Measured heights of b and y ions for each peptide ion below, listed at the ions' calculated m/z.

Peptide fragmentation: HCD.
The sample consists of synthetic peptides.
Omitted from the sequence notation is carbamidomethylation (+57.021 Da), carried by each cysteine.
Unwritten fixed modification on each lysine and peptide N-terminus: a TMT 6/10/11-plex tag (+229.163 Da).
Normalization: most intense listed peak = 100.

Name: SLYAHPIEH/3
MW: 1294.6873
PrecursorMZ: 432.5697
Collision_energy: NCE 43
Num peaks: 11
156.077 100 y1
248.132 1 y4^2+
285.119 12 y2
317.202 48 b1
398.203 5 y3
401.226 1 b5^2+
430.286 75 b2
495.256 6 y4
593.350 69 b3
664.387 28 b4
801.446 2 b5

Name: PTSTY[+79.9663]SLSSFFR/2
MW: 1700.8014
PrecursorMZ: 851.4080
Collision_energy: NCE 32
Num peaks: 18
175.119 100 y1
322.187 32 y2
428.271 48 b2
469.256 20 y3
515.303 23 b3
556.288 35 y4
616.350 14 b4
643.320 26 y5
756.404 8 y6
843.436 23 y7
859.380 12 b5
946.412 23 b6
1059.496 33 b7
1086.466 11 y8
1187.513 16 y9
1274.545 37 y10
1375.593 22 y11
1527.697 48 b11

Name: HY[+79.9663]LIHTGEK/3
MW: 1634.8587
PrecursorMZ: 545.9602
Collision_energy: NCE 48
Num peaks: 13
184.118 2 b1^2+
305.633 26 b2^2+
362.175 9 b3^2+
367.229 99 b1
376.276 51 y1
505.318 11 y2
562.340 57 y3
566.281 3 b7^2+
610.259 100 b2
663.387 53 y4
723.343 73 b3
800.446 9 y5
836.427 23 b4

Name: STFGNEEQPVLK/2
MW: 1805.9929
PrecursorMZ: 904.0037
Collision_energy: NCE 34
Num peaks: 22
317.202 26 b1
376.276 77 y1
418.250 27 b2
489.360 49 y2
565.318 20 b3
588.428 6 y3
622.340 13 b4
685.481 100 y4
736.383 18 b5
813.540 13 y5
865.425 24 b6
942.582 12 y6
994.468 31 b7
1071.625 5 y7
1122.526 40 b8
1185.668 3 y8
1219.579 3 b9
1242.689 8 y9
1318.648 9 b10
1389.758 2 y10
1431.732 6 b11
1490.805 2 y11

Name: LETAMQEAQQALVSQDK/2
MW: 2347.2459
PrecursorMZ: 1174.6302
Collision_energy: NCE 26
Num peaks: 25
343.254 16 b1
376.276 100 y1
472.297 27 b2
491.303 18 y2
573.345 16 b3
619.361 18 y3
644.382 24 b4
706.393 96 y4
775.422 25 b5
805.462 33 y5
903.481 23 b6
918.546 25 y6
989.583 26 y7
1032.523 25 b7
1103.560 20 b8
1117.641 16 y8
1231.619 14 b9
1245.700 17 y9
1316.737 19 y10
1359.678 14 b10
1430.715 9 b11
1445.780 8 y11
1543.799 12 b12
1573.838 5 y12
1642.867 9 b13

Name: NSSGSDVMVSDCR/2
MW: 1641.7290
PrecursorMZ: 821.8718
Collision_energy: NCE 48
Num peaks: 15
175.119 24 y1
335.150 100 y2
344.213 22 b1
431.245 11 b2
450.177 2 y3
518.277 6 b3
537.209 3 y4
575.299 5 b4
636.277 2 y5
662.331 5 b5
767.317 2 y6
777.358 60 b6
866.386 7 y7
876.426 9 b7
1007.467 2 b8

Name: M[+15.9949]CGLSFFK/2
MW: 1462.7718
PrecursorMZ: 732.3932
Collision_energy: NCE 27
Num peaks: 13
376.276 100 y1
377.206 71 b1
523.344 50 y2
537.236 17 b2
594.258 13 b3
670.413 35 y3
707.342 38 b4
757.445 70 y4
794.374 15 b5
870.529 17 y5
927.550 36 y6
941.442 22 b6
1087.581 71 y7

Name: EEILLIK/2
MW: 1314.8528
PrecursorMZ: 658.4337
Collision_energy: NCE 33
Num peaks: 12
359.213 45 b1
376.276 97 y1
488.255 88 b2
489.360 74 y2
601.339 77 b3
602.444 70 y3
714.424 92 b4
715.528 69 y4
827.508 100 b5
828.612 38 y5
940.592 51 b6
957.655 37 y6

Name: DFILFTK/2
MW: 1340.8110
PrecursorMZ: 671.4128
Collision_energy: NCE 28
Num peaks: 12
345.197 73 b1
376.276 38 y1
477.323 62 y2
492.266 52 b2
605.350 100 b3
624.392 97 y3
718.434 73 b4
737.476 94 y4
850.560 33 y5
865.502 30 b5
966.550 10 b6
997.628 34 y6

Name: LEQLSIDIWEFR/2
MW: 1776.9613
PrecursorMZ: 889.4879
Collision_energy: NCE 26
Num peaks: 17
175.119 21 y1
322.187 51 y2
343.254 26 b1
472.297 38 b2
600.355 13 b3
713.440 18 b4
750.393 86 y5
800.472 11 b5
1028.583 100 b7
1065.536 23 y8
1141.667 17 b8
1178.620 16 y9
1306.679 24 y10
1327.746 11 b9
1435.722 25 y11
1456.788 46 b10
1603.857 19 b11

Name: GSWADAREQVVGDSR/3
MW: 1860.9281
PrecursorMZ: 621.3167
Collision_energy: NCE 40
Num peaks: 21
175.119 39 y1
262.151 100 y2
287.192 7 b1
374.224 12 b2
434.199 7 y4
533.268 10 y5
558.791 41 y10^2+
560.303 14 b3
615.807 8 b9^2+
616.305 7 y11^2+
631.340 12 b4
632.336 12 y6
665.341 5 b10^2+
714.875 2 b11^2+
743.386 6 b12^2+
746.367 51 b5
760.395 7 y7
800.899 14 b13^2+
817.404 8 b6
844.416 3 b14^2+
889.437 11 y8

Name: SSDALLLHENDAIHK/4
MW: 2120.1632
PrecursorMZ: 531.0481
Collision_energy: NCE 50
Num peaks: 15
257.171 16 y2^2+
317.202 6 b1
376.276 47 y1
404.234 5 b2
513.335 30 y2
519.261 100 b3
590.298 60 b4
598.330 1 b9^2+
626.419 4 y3
697.456 3 y4
703.382 39 b5
812.483 1 y5
816.466 17 b6
926.526 1 y6
929.551 6 b7

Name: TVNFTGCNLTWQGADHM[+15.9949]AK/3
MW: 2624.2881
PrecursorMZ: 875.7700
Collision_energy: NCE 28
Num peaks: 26
331.218 17 b1
366.207 100 y4^2+
376.276 67 y1
423.721 33 y5^2+
430.286 33 b2
447.313 83 y2
459.239 17 y6^2+
487.750 83 y7^2+
544.329 33 b3
551.779 50 y8^2+
594.348 67 y3
644.819 67 y9^2+
691.398 50 b4
695.343 33 y10^2+
731.407 50 y4
792.445 50 b5
846.434 50 y5
917.471 17 y6
974.493 100 y7
1009.497 33 b7
1016.481 33 b16^2+
1102.551 33 y8
1123.540 50 b8
1236.624 67 b9
1288.631 50 y9
1337.672 83 b10